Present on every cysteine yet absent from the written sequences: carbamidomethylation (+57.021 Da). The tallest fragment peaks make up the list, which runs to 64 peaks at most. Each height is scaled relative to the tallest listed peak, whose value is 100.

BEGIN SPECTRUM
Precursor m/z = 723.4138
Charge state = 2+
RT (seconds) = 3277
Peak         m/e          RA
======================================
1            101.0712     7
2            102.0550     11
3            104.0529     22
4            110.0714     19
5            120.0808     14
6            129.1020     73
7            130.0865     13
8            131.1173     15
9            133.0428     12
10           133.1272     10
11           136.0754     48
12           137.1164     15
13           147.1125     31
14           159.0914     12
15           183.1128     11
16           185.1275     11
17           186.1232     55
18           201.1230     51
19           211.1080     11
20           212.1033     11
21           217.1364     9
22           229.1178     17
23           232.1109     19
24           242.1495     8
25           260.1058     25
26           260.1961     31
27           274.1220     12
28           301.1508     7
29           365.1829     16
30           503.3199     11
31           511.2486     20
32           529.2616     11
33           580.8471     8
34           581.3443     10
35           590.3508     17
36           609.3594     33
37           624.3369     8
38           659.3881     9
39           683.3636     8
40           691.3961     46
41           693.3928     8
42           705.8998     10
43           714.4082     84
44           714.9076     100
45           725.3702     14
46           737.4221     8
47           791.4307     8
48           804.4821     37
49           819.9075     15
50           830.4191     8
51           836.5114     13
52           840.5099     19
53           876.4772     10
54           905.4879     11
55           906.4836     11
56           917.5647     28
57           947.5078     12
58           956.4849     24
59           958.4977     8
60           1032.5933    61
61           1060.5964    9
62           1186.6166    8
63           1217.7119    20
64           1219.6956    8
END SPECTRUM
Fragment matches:
  102.0550 a1
  129.1020 y1-H2O
  130.0865 y1-NH3
  147.1125 y1
  186.1232 int GK
  201.1230 a2
  211.1080 b2-H2O
  229.1178 b2
  260.1961 y2
  301.1508 int GKD
  503.3199 y5
  511.2486 b5-H2O
  529.2616 b5
  580.8471 y11^2+
  581.3443 y11^2+ M+1
  590.3508 y6
  609.3594 y12^2+
  624.3369 b6-H2O
  691.3961 y7
  714.4082 parent-H2O^2+
  714.9076 parent-H2O^2+ M+1
  737.4221 b7-H2O
  804.4821 y8
  917.5647 y9
  1032.5933 y10
  1217.7119 y12
Ranked matches:
1. EVGKDLLTSSGVLK 99%
Chemical formula: C63H112N16O22
Calculated monoisotopic mass: 1444.8137 Da
Observed mass: 1444.813 Da
Order not shown by the fragments: E1-V2, S10-V12

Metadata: The sample material stems from Homo sapiens. Sample details: extract: whole proteome; method: triplex SILAC (light/medium/heavy), basic reversed-phase fractionation, Q Exactive; silac mix: light lenalidomide 1 uM, medium lenalidomide 10 uM, heavy DMSO; fraction: 09. The protein sample was treated with trypsin for digestion. Which fragmentation method? HCD.